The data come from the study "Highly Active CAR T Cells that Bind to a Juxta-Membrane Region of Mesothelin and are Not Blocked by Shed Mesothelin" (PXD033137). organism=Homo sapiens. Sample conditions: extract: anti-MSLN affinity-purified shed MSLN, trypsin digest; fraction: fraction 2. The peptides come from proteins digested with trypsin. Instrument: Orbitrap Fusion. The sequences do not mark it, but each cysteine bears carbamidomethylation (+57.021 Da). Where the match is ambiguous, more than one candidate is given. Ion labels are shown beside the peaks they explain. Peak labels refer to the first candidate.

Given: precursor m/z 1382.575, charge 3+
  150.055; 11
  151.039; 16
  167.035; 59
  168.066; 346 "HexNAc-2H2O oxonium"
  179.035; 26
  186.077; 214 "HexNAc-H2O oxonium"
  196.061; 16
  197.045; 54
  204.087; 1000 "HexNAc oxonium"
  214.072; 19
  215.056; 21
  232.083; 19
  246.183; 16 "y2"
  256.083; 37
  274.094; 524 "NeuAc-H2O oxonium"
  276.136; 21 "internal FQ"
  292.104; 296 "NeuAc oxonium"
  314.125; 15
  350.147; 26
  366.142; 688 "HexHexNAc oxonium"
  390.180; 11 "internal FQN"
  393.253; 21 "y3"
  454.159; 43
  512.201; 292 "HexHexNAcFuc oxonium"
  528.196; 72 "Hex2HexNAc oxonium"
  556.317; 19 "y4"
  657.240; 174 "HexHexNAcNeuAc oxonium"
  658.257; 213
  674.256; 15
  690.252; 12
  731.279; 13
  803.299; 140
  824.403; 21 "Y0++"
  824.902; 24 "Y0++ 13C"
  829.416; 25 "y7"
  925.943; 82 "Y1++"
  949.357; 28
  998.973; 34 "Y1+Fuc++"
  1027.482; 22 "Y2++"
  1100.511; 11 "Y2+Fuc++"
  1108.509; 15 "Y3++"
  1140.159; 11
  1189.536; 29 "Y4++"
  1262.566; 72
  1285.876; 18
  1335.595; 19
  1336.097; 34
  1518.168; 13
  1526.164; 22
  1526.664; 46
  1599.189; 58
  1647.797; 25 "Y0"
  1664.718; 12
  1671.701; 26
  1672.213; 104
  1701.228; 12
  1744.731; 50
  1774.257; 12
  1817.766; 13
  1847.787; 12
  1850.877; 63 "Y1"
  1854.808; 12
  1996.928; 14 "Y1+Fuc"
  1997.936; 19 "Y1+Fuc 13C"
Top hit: LAFQNMNGSEYFVK with an N-glycan of about 2497 Da, composition not settled, taking the precursor as the M+1 isotope peak, 90%